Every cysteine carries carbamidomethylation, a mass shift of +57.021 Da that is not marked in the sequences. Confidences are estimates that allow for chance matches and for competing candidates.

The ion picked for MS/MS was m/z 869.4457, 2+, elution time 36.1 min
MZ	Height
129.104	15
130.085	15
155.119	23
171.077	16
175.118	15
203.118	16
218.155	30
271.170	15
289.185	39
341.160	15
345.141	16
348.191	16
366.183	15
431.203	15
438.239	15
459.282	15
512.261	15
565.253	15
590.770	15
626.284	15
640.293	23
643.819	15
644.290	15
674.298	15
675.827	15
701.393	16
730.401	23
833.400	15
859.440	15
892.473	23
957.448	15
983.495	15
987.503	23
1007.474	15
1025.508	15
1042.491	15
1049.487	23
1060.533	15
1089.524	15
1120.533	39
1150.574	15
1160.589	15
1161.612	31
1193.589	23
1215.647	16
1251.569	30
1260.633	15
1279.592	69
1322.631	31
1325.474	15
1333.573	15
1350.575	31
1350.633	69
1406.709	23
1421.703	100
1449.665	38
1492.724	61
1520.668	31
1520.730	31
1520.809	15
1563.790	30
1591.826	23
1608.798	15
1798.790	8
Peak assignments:
* 289.185 = y_3 +AAK
* 1406.709 = y_12
* 730.401 = b_6
* 859.440 = b_7 +E
* 987.503 = b_8 +Q
* 1150.574 = b_9 +Y
* 1279.592 = b_10 +E
* 640.293 = b_10++
* 1350.633 = b_11 +A
* 675.827 = b_11++
* 1520.730 = b_13 +VA
* 130.085 = y_1-NH3
* 1260.633 = y_11-NH3
* 203.118 = a_2
* 1322.631 = a_11
Best match: VMTEIREQYEAVAAK [0.99]
Modified residues: none | Chemical formula: C75H124N20O25S | Intensity explained: 29% | Measured neutral mass: 1736.877 Da

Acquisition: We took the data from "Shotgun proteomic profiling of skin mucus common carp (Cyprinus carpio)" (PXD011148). This one is from Cyprinus carpio. Experimental condition: material: skin mucus; treatment: Ichthyophthirius multifiliis exposure by cohabitation; time: 9 days post-exposure; group: exposed 9 days. Proteolysis: trypsin. The spectra were recorded on TripleTOF 5600.